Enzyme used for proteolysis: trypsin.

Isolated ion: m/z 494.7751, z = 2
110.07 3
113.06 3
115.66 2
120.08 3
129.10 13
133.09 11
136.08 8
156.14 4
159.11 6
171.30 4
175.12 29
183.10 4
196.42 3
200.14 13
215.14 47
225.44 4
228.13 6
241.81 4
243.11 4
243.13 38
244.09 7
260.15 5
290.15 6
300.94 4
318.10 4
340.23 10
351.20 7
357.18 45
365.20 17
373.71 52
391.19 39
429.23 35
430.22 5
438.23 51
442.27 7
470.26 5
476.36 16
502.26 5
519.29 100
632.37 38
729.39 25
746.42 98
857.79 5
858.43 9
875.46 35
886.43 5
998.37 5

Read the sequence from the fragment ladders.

Precursor m/z = 494.7751, charge = 2+, neutral mass = 987.536 Da.

y ladder, read from the C-terminal end, beginning with water plus a proton (19.018):
y1 175.12: +156.10 = R
y2 290.15: +115.03 = D
y3 391.19: +101.04 = T
y4 519.29: +128.10 = K
y5 632.37: +113.08 = L/I
y6 746.42: +114.05 = N
y7 875.46: +129.04 = E
End of the y ladder to MH+: 113.08 = L/I

b series, N-terminal residue first, counted from a proton (1.007):
b2 243.13: +242.12 = a gap consistent with E + L/I, or K + N
b3 357.18: +114.05 = N
b4 470.26: +113.08 = L/I

The peptide that matches is LENIKTDR, with a calculated mass of 987.535 Da. The masses do not tell L from I, so that choice is not read from the ladders.

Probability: 99%
Fragment matches: [(175.12, "y(1)"), (290.15, "y(2)"), (391.19, "y(3)"), (519.29, "y(4)"), (260.15, "y(4)^2"), (632.37, "y(5)"), (746.42, "y(6)"), (373.71, "y(6)^2"), (875.46, "y(7)"), (438.23, "y(7)^2"), (243.13, "b(2)"), (357.18, "b(3)"), (470.26, "b(4)"), (502.26, "y(4)-NH3"), (729.39, "y(6)-NH3"), (365.20, "y(6)-NH3^2"), (858.43, "y(7)-NH3"), (429.23, "y(7)-H2O^2"), (215.14, "a(2)"), (442.27, "a(4)"), (200.14, "int NI-CO"), (228.13, "int NI"), (244.09, "int EN")]